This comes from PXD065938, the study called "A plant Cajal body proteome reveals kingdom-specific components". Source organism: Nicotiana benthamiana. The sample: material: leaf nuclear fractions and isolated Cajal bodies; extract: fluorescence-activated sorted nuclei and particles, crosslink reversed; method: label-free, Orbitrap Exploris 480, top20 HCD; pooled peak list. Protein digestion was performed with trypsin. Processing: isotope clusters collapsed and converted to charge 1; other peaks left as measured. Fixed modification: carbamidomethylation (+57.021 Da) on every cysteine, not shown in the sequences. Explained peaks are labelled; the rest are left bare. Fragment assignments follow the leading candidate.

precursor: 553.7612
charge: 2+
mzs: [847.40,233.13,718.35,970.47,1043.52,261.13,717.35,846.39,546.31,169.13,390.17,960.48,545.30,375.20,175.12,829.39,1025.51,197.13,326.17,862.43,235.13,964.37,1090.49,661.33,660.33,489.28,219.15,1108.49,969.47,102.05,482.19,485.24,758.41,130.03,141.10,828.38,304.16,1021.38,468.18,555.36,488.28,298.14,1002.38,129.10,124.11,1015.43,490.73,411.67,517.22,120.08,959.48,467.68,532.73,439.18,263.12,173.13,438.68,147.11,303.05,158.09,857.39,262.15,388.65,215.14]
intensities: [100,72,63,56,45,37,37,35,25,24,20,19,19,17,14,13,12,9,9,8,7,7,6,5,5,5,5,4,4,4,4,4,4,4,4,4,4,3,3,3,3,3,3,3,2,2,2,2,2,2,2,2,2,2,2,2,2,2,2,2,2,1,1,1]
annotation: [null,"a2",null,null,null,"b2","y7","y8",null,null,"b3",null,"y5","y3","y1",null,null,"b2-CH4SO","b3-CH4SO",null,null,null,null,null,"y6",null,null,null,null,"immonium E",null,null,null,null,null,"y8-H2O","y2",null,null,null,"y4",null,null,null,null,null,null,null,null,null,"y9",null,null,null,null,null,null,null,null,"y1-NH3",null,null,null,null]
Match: M[Oxidation]LEGDGLAER - almost certain
PTMs: oxidation on M1 | Backbone bonds with an ion: 9 of 9 | Precursor neutral mass: 1105.508 Da | Order taken from the database: none